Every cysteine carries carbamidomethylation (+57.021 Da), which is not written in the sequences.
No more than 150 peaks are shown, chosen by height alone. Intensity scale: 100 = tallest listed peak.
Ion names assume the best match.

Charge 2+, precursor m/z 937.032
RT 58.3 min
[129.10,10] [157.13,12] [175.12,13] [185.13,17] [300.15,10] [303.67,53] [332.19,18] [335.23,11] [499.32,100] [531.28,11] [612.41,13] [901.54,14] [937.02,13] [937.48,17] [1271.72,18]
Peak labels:
y5	499.32
b3	332.19
y13	1271.72
b2	185.13
y9	901.54
y6	612.41
p(2+)	937.02
a2	157.13
b6	531.28
y1-18	129.10
Putative peptide: ALFAGAAGEALFAALPAALK
P(correct): 90%
Modifications: none
Calculated mass: 1872.0509 Da
Share of listed intensity explained: 68%
Bonds covered: 7 of 19
Residues the ladder does not order: A1-L2, A4-A6, G8-L11, F12-A14, P16-K20

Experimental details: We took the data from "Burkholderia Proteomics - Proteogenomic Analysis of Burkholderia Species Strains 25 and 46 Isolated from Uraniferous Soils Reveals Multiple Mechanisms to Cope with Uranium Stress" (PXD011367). The biological source of the sample is Burkholderia sp. H5.7(2011). Experimental condition: strain: SRS-46; genome: SAMN08567954; material: cells; treatment: uranyl nitrate; dose: 1000 µM uranium; time: 1 day; medium: 4 M medium with 0.04% yeast extract. Protease used: trypsin. Instrument for these spectra: Q Exactive.